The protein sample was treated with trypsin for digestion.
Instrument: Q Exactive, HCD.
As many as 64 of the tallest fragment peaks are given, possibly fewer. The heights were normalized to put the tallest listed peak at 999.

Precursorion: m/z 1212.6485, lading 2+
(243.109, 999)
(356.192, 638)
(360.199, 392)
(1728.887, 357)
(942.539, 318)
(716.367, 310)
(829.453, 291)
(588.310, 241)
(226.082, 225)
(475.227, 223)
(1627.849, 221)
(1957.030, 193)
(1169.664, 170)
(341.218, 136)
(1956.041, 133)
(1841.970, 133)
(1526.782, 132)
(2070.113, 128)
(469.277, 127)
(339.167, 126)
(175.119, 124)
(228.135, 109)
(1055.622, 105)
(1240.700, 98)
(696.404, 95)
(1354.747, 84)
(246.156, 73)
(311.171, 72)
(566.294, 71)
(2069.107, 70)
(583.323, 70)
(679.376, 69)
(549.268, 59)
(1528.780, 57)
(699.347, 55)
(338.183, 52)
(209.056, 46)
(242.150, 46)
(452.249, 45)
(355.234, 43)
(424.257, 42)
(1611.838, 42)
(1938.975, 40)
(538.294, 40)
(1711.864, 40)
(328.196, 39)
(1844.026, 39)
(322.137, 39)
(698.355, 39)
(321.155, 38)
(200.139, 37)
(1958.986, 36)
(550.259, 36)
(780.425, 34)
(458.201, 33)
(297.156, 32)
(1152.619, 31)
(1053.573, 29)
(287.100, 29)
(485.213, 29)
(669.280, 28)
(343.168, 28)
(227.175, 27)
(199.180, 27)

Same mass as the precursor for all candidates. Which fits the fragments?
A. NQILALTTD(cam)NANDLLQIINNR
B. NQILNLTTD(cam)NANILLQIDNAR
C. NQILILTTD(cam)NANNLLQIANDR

B, peptide NQILNLTTD(cam)NANILLQIDNAR. Matched b and y fragment ions: 6 for A, 22 for B and 11 for C.

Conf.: very likely
Matched peaks:
175.119 → y1
199.180 → internal IL-CO
200.139 → internal LN-CO
226.082 → b2-NH3
227.175 → internal IL
228.135 → internal LN
242.150 → internal QI
243.109 → b2
246.156 → y2
287.100 → internal D(cam)N
328.196 → a3
338.183 → b3-H2O
339.167 → b3-NH3
341.218 → internal ILN
343.168 → y3-NH3
355.234 → internal QIL
356.192 → b3
360.199 → y3
452.249 → b4-NH3
458.201 → y4-NH3
469.277 → b4
475.227 → y4
566.294 → b5-NH3
583.323 → b5
588.310 → y5
679.376 → b6-NH3
696.404 → b6
698.355 → y6-H2O
699.347 → y6-NH3
716.367 → y6
780.425 → b7-NH3
829.453 → y7
942.539 → y8
1055.622 → y9
1169.664 → y10
1240.700 → y11
1354.747 → y12
1526.782 → y13
1627.849 → y14
1711.864 → y15-NH3
1728.887 → y15
1841.970 → y16
1938.975 → y17-NH3
2069.107 → y18
2070.113 → y18 M+1